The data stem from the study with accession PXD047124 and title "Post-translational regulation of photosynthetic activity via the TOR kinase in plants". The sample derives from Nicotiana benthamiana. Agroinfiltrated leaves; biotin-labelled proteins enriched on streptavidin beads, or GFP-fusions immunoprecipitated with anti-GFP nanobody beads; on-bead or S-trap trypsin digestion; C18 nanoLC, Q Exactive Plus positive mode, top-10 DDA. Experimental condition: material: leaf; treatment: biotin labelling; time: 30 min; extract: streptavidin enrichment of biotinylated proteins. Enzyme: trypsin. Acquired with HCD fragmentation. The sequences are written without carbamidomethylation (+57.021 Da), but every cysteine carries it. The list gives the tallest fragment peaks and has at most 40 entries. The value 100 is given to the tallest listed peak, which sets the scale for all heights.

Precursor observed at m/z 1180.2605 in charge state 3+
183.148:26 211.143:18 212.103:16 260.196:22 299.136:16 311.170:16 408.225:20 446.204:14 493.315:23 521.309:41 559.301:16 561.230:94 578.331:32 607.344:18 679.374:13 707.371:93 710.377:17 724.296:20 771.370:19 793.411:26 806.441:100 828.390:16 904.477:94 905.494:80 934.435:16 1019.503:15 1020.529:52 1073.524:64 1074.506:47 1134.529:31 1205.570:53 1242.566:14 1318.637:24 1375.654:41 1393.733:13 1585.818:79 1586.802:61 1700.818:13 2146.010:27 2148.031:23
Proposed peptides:
#1 (+26.02)-VAGGPLGEVVDPLYPGGSFDPLGLADDPEAFAELK, probability 90%
Modifications: an acetaldehyde adduct on the N-terminus
Precursor error: +1.2 ppm
Explained intensity: 87%
Order not shown by the fragments: V1-G4, P12-Y14, P15-F19, P21-L22, P28-A30, F31-E33, L34-K35
Fragment matches:
183.148 26 int. PL-CO
211.143 18 int. PL
212.103 16 int. GGP
260.196 22 y2
299.136 16 int. PGGS
311.170 16 b4
408.225 20 b5
446.204 14 int. PGGSF
493.315 23 a6
521.309 41 b6
559.301 16 ?
561.230 94 int. PGGSFD
578.331 32 b7
607.344 18 y5
679.374 13 a8
707.371 93 b8
710.377 17 ?
724.296 20 ?
771.370 19 ?
793.411 26 y15++
806.441 100 b9
828.390 16 ?
904.477 94 y8
905.494 80 b10
934.435 16 ?
1019.503 15 y9
1020.529 52 b11
1073.524 64 y21++
1074.506 47 ?
1134.529 31 y10
1205.570 53 y11
1242.566 14 ?
1318.637 24 y12
1375.654 41 y13
1393.733 13 b14
1585.818 79 y15
1586.802 61 b17-H2O
1700.818 13 y16
2146.010 27 y21
2148.031 23 ?